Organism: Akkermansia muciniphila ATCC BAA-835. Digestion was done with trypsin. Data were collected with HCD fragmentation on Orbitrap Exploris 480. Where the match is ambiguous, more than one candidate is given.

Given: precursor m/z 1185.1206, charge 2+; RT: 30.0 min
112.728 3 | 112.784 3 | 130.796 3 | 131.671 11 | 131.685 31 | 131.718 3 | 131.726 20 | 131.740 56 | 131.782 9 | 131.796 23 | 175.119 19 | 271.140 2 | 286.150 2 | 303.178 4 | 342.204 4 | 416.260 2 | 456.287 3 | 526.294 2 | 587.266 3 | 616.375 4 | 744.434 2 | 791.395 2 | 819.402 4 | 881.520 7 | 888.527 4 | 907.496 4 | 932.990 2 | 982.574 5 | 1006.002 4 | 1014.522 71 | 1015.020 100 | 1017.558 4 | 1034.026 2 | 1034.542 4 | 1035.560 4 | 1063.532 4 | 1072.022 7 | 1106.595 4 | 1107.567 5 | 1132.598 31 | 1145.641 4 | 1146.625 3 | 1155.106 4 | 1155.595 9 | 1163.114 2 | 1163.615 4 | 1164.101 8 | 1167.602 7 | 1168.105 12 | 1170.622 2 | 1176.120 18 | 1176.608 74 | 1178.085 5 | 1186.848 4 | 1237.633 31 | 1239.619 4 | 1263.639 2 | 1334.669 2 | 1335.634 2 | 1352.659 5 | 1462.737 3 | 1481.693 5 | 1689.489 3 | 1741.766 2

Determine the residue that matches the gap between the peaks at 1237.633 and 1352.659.
Here the gap is 115.026, a match for aspartate (D) with its residue mass of 115.027.

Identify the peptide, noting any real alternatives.
LLDYVKREDMAQYQSLIQR, 0.99

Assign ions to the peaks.
175.119 (y1), 286.150 (y2-NH3), 303.178 (y2), 342.204 (b3), 416.260 (y3), 616.375 (y5), 744.434 (y6), 819.402 (y13^2+), 888.527 (b7), 907.496 (y7), 932.990 (y15^2+), 1006.002 (y16-NH3^2+), 1014.522 (y16^2+), 1015.020 (y16^2+ M+1), 1017.558 (b8), 1034.026 (b17^2+), 1035.560 (y8), 1063.532 (y17-NH3^2+), 1072.022 (y17^2+), 1106.595 (y9), 1132.598 (b9), 1176.120 (precursor-H2O^2+), 1176.608 (precursor-NH3^2+), 1237.633 (y10), 1263.639 (b10), 1334.669 (b11), 1335.634 (y11-NH3), 1352.659 (y11), 1462.737 (b12), 1481.693 (y12)